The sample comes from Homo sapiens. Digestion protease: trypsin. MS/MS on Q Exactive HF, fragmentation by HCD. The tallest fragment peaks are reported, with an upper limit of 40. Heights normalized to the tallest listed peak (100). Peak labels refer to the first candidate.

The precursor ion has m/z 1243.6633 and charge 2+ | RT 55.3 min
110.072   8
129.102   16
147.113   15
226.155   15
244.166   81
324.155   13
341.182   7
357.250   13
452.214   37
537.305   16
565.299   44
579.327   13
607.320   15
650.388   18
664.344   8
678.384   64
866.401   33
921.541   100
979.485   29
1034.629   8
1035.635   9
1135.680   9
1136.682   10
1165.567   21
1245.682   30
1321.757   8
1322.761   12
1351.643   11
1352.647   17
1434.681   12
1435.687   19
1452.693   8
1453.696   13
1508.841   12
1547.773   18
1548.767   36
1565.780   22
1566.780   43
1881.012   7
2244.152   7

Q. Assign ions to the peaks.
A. 921.541 = y8+; 244.166 = y2+; 678.384 = PPEQLL internal; 565.299 = PPEQL internal; 452.214 = PPEQ internal; 866.401 = b8+; 979.485 = b9+; 1565.780 = b13+; 1165.567 = b10+; 1435.687 = b12-H2O+ isotope; 1547.773 = b13-H2O+; 1352.647 = b11+ isotope; 129.102 = y1-H2O+; 147.113 = y1+; 607.320 = b5+; 226.155 = y2-H2O+; 579.327 = a5+; 357.250 = y3+; 1453.696 = b12+ isotope; 324.155 = PPE internal; 1434.681 = b12-H2O+; 1351.643 = b11+; 1136.682 = y10+ isotope; 1135.680 = y10+; 1035.635 = y9+ isotope; 664.344 = b6+; 1034.629 = y9+; 1452.693 = b12+; 1321.757 = y11+; 110.072 = Imm-H

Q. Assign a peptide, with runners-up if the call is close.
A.
1. LVEQHGSDIWWTLPPEQLLPK - very high

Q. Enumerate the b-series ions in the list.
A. b5, b6, b8, b9, b10, b11, b12 and b13.

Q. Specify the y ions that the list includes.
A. y1, y2, y3, y8, y9, y10 and y11.

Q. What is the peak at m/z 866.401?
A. m/z 866.401: b8+, the first 8 residues (LVEQHGSD), charge 1+.

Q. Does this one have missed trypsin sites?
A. Zero missed sites.